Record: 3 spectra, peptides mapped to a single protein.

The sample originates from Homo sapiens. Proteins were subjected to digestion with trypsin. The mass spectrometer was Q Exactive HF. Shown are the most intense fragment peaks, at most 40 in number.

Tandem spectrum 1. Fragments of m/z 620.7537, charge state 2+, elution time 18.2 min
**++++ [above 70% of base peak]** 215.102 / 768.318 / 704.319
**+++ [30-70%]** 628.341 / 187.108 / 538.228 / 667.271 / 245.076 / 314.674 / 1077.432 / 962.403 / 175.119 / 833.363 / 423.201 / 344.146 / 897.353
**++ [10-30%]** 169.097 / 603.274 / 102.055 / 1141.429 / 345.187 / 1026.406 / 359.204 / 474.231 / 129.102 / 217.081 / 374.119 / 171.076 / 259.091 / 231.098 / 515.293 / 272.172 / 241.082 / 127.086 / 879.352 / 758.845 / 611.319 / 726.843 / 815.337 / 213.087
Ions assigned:
175.119: y1
423.201: y3
538.228: y4
667.271: y5
768.318: y6
897.353: y7
1026.406: y8
1141.429: y9
215.102: b2
344.146: b3
359.204: y3-CH4SO
474.231: y4-CH4SO
603.274: y5-CH4SO
704.319: y6-CH4SO
833.363: y7-CH4SO
879.352: y7-H2O
962.403: y8-CH4SO
1077.432: y9-CH4SO
187.108: a2
213.087: internal ET-H2O
217.081: internal N[Deamidated]T
231.098: internal ET
241.082: internal EE-H2O
245.076: internal DE
259.091: internal EE
374.119: internal DEE
102.055: immonium E
Candidate: VDEETEN[Deamidated]TM[Oxidation]R (0.99)

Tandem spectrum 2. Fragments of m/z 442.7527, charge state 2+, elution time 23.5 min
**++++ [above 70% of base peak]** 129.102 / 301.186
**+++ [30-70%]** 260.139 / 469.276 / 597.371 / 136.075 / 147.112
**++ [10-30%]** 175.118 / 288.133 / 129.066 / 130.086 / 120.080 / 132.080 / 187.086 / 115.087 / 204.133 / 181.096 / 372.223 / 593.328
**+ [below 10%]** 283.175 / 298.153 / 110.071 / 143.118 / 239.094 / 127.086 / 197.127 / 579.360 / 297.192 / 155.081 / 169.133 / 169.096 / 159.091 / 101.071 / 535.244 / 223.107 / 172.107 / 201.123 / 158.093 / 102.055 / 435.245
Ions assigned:
147.112: y1
204.133: y2
301.186: y3
372.223: y4
469.276: y5
597.371: y6
288.133: b2
129.102: y1-H2O
130.086: y1-NH3
283.175: y3-H2O
260.139: a2
127.086: internal PG-CO
155.081: internal PG
169.096: internal PA
297.192: internal KPA
159.091: immonium W
Candidate: TWKPAPGK (0.99)

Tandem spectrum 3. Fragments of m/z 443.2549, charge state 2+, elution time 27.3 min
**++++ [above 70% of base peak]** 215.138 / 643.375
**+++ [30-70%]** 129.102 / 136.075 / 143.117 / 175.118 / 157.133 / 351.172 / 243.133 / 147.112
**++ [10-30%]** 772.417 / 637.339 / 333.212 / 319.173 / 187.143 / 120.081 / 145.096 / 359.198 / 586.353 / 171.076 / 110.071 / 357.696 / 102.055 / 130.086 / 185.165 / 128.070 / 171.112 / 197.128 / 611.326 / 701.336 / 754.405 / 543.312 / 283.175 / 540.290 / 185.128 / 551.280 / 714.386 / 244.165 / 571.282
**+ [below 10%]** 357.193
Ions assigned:
147.112: y1
333.212: y3
586.353: y6
643.375: y7
772.417: y8
243.133: b2
129.102: y1-H2O
130.086: y1-NH3
754.405: y8-H2O
215.138: a2
102.055: immonium E
Candidate: LEGPGVSVK (0.99)

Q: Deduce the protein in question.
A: Collagen alpha-1(XII) chain (COL12A1, Q99715).